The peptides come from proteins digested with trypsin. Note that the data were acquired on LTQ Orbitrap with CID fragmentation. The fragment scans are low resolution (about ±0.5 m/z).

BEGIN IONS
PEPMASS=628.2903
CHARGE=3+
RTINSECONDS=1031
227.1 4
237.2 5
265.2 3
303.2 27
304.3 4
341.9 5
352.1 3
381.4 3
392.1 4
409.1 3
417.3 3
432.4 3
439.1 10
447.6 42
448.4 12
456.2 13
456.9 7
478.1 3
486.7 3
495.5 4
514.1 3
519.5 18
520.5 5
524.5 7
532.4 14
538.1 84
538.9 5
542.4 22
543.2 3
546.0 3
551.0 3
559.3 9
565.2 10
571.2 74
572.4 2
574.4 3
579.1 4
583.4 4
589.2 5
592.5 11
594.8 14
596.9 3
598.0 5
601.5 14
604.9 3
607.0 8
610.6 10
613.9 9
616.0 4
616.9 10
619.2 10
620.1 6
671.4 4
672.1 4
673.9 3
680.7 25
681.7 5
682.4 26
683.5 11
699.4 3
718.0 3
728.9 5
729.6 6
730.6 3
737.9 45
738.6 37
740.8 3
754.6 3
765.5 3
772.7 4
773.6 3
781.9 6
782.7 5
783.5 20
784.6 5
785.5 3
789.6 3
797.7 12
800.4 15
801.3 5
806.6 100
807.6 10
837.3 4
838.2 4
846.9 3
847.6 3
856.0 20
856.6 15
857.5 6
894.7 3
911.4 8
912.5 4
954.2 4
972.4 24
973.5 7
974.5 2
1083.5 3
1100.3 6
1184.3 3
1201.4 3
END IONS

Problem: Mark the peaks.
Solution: 303.2 y2, 432.4 y3, 519.5 y4, 682.4 y5, 783.5 y6, 911.4 y7, 456.2 y7++, 1083.5 y9, 680.7 y11++, 737.9 y12++, 806.6 y13++, 538.1 y13+++, 856.0 y14++, 571.2 y14+++, 594.8 y15+++, 671.4 b6, 800.4 b7, 972.4 b9, 601.5 b11++, 592.5 b11-H2O++, 520.5 y4 iso1, 683.5 y5 iso1, 784.6 y6 iso1, 801.3 b7 iso1, 912.5 y7 iso1, 973.5 b9 iso1

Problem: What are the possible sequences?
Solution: TAVHDFEGDQTYSEKR, confident